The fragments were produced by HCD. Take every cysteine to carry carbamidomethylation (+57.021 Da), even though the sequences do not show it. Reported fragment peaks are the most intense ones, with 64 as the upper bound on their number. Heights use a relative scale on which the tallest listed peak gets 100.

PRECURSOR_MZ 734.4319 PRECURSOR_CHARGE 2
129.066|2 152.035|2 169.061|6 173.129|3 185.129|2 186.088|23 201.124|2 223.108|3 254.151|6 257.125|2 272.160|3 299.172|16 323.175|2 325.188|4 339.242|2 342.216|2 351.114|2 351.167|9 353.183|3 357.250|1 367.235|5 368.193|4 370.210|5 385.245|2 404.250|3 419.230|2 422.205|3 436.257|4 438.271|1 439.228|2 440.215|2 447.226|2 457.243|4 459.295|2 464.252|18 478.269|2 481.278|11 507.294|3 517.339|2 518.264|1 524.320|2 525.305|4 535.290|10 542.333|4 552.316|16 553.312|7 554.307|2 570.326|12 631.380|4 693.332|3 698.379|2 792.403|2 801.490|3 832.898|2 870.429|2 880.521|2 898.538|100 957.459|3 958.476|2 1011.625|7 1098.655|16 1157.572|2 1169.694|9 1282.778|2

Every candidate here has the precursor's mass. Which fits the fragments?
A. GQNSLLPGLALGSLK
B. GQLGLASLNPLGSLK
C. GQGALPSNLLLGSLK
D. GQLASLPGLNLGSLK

Answer: D
Totals of matched b and y ions: 4 for A, 6 for B, 4 for C and 14 for D.

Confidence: confident
Explained peaks: 404.250 (y4); 517.339 (y5 +L); 631.380 (y6 +N); 801.490 (y8 +GL); 898.538 (y9 +P); 1011.625 (y10 +L); 1098.655 (y11 +S); 1169.694 (y12 +A); 1282.778 (y13 +L); 186.088 (b2 +GQ); 299.172 (b3 +L); 370.210 (b4 +A); 457.243 (b5 +S); 570.326 (b6 +L); 880.521 (y9-H2O); 169.061 (b2-NH3); 353.183 (b4-NH3); 439.228 (b5-H2O); 440.215 (b5-NH3); 552.316 (b6-H2O); 342.216 (a4); 542.333 (a6); 173.129 (internal-SL-CO); 185.129 (internal-LA); 201.124 (internal-SL); 254.151 (internal-LAS-H2O); 272.160 (internal-LAS); 385.245 (internal-LASL)